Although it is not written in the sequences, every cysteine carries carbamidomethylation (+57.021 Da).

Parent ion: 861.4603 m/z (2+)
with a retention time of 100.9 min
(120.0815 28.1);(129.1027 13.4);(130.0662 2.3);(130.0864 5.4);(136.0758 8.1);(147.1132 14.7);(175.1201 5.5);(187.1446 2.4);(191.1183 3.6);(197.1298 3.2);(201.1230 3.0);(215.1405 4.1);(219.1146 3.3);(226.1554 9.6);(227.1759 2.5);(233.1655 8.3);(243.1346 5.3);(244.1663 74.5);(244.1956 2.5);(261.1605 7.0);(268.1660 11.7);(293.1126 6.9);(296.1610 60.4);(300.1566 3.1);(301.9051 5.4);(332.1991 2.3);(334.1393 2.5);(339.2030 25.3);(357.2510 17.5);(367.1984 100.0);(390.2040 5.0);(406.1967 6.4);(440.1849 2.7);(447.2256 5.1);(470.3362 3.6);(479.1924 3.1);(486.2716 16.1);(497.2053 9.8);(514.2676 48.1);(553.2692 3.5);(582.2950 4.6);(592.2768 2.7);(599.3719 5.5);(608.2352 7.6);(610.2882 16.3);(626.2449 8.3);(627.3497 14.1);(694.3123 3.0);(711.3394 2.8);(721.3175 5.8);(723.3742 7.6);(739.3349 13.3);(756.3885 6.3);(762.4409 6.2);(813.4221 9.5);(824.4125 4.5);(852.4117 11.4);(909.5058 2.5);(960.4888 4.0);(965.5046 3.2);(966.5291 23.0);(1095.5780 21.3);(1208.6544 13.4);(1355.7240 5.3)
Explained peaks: 147.1132 y1+ +K | 244.1663 y2+ +P | 357.2510 y3+ +I | 470.3362 y4+ +I | 599.3719 y5+ +E | 762.4409 y6+ +Y | 909.5058 y7+ +F | 966.5291 y8+ +G | 1095.5780 y9+ +E | 1208.6544 y10+ +L | 1355.7240 y11+ +F | 296.1610 b3+ +[Gln->pyro-Glu]-QLA | 367.1984 b4+ +A | 514.2676 b5+ +F | 627.3497 b6+ +L | 756.3885 b7+ +E | 813.4221 b8+ +G | 960.4888 b9+ +F | 129.1027 y1-H2O+ | 130.0864 y1-NH3+ | 226.1554 y2-H2O+ | 197.1298 a2+ | 268.1660 a3+ | 339.2030 a4+ | 486.2716 a5+ | 191.1183 internal AF-CO | 215.1405 internal LE-CO | 219.1146 internal AF | 227.1759 internal II | 233.1655 internal FL-CO | 243.1346 internal LE | 261.1605 internal FL | 293.1126 internal YE | 300.1566 internal LEG | 332.1991 internal AFL | 334.1393 internal EGF | 390.2040 internal FLE | 406.1967 internal YEI | 440.1849 internal FYE | 447.2256 internal FLEG | 497.2053 internal EGFY | 553.2692 internal FYEI | 120.0815 F immonium | 136.0758 Y immonium
Peptide: [Gln->pyro-Glu]-QLAAFLEGFYEIIPK (very high)
Modified residues: cyclisation to pyroglutamate on the N-terminus
Chemical formula: C85H124N16O22
Calculated mass: 1720.9076 Da
Matched intensity: 85%
Bond coverage: 12 of 14
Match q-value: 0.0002
From protein: E3 ubiquitin-protein ligase HUWE1 (HUWE1, Q7Z6Z7)
Taxon: Homo sapiens
Observed mass: 1720.906 Da
Residues the ladder does not order: Q1-A3

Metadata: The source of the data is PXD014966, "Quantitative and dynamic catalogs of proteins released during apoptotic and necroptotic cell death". The sample was sourced from Homo sapiens. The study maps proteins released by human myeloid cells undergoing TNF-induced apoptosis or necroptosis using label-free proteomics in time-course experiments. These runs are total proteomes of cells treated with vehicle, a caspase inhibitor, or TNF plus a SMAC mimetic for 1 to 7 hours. Conditions of this sample: time: 1 h; method: label-free. Proteolysis was carried out with trypsin. Dissociation method: HCD.